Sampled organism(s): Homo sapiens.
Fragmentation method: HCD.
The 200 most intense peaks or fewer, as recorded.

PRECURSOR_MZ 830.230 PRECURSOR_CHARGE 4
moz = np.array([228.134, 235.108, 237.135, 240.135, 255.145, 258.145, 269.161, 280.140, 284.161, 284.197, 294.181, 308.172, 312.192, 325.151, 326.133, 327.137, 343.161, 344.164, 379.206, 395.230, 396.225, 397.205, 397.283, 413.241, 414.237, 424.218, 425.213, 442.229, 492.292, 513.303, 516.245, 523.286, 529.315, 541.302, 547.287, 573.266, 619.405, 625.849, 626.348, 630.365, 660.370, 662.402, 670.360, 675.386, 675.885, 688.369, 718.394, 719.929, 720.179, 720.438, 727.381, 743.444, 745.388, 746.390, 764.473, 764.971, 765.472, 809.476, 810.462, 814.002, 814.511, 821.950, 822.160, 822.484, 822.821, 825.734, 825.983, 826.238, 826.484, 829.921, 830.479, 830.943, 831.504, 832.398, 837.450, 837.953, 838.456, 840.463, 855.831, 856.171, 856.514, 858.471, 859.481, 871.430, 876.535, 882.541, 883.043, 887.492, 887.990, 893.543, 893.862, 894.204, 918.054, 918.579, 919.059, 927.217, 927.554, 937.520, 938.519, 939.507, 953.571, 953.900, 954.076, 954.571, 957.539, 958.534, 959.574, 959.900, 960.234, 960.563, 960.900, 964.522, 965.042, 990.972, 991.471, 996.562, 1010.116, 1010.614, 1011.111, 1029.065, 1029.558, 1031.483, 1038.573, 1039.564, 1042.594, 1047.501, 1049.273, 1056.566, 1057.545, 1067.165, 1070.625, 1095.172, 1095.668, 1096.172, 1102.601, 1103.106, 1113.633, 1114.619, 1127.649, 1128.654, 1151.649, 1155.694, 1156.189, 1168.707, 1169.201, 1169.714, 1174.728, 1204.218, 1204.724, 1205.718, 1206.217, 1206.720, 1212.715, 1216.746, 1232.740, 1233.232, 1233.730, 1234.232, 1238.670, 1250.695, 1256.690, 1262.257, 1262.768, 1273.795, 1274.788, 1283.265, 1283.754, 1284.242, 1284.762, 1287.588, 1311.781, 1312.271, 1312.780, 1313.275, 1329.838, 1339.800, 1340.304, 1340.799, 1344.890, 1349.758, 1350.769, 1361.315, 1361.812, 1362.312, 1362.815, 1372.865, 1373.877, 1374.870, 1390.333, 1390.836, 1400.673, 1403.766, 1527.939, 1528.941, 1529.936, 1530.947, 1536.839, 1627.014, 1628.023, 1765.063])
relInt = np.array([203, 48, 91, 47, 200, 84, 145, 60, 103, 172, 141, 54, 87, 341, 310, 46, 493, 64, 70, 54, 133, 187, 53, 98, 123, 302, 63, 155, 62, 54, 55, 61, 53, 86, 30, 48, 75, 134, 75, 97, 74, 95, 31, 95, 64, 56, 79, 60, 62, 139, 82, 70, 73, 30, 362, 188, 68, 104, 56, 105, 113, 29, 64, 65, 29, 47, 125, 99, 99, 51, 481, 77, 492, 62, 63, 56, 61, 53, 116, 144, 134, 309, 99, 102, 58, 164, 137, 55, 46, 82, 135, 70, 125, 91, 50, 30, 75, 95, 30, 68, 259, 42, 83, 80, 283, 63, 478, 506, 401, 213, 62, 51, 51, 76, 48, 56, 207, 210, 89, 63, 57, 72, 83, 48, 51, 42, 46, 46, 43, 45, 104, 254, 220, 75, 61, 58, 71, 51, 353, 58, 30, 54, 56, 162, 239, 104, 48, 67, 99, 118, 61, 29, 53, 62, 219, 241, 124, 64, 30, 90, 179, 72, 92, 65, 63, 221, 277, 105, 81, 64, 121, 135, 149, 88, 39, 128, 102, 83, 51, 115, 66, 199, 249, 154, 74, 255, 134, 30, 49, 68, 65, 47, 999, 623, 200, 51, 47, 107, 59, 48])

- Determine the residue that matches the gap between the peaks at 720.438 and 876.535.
  For a gap of 156.097, the match is arginine (R), with residue mass 156.101.

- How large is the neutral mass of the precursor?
  That works out to 3316.891 Da: (m/z − 1.00728) × 4.

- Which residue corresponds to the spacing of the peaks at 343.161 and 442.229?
  The observed gap, 99.068, agrees with the residue mass of valine (V), 99.068.

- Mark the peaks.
  255.145 = y2 +VH; 312.192 = y6²⁺; 720.438 = y7 +P; 876.535 = y8 +R; 1216.746 = y11 +QVL; 1329.838 = y12 +L; 1527.939 = y14 +PT; 764.473 = y14²⁺; 1627.014 = y15 +V; 814.002 = y15²⁺; 882.541 = y16²⁺ +H; 918.054 = y17²⁺ +A; 953.571 = y18²⁺ +A; 1010.116 = y19²⁺ +L; 1095.172 = y21²⁺ +GI; 1168.707 = y22²⁺ +F; 1204.218 = y23²⁺ +A; 1232.740 = y24²⁺ +G; 822.160 = y24³⁺; 1283.265 = y25²⁺ +T; 855.831 = y25³⁺; 1339.800 = y26²⁺ +L; 893.543 = y26³⁺; 1390.333 = y27²⁺ +T; 927.217 = y27³⁺; 959.574 = y28³⁺ +P; 228.134 = b2 +QV; 343.161 = b3 +D; 442.229 = b4 +V; 237.135 = y2-H2O; 325.151 = b3-H2O; 326.133 = b3-NH3; 424.218 = b4-H2O; 837.450 = b8-NH3; 964.522 = b10-H2O; 1536.839 = b16-H2O; 887.492 = b18-NH3²⁺; 1042.594 = b21-H2O²⁺; 414.237 = a4; 825.734 = prec-H2O⁴⁺; 825.983 = prec-NH3⁴⁺; 280.140 = int(AAH); 284.197 = int(GIL); 308.172 = int(AHV); 379.206 = int(AAHV); 413.241 = int(PTLT); 541.302 = int(PTLTGA); 327.137 = b3-NH3 isotope; 344.164 = b3 isotope; 764.971 = y14²⁺ isotope; 765.472 = y14²⁺ 2nd isotope; 814.511 = y15²⁺ isotope; 826.238 = prec-NH3⁴⁺ isotope; 826.484 = prec-NH3⁴⁺ 2nd isotope; 838.456 = b8-NH3 isotope; 856.171 = y25³⁺ isotope; 883.043 = y16²⁺ isotope; 887.990 = b18-NH3²⁺ isotope; 927.554 = y27³⁺ isotope; 954.076 = y18²⁺ isotope; 954.571 = y18²⁺ 2nd isotope; 959.900 = y28³⁺ isotope; 960.234 = y28³⁺ 2nd isotope; 960.563 = y28³⁺ 3rd isotope; 1010.614 = y19²⁺ isotope; 1011.111 = y19²⁺ 2nd isotope; 1095.668 = y21²⁺ isotope; 1096.172 = y21²⁺ 2nd isotope; 1169.201 = y22²⁺ isotope; 1204.724 = y23²⁺ isotope; 1233.232 = y24²⁺ isotope; 1233.730 = y24²⁺ 2nd isotope; 1234.232 = y24²⁺ 3rd isotope; 1340.304 = y26²⁺ isotope; 1340.799 = y26²⁺ 2nd isotope; 1390.836 = y27²⁺ isotope; 1528.941 = y14 isotope; 1529.936 = y14 2nd isotope; 1530.947 = y14 3rd isotope; 1628.023 = y15 isotope

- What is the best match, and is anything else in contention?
  1. QVDVPTLTGAFGILAAHVPTLQVLRPGLVVVH - high

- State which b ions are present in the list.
  b2, b3 and b4.

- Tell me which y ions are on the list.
  y2, y6, y7, y8, y11, y12, y14, y15, y16, y17, y18, y19, y21, y22, y23, y24, y25, y26, y27 and y28.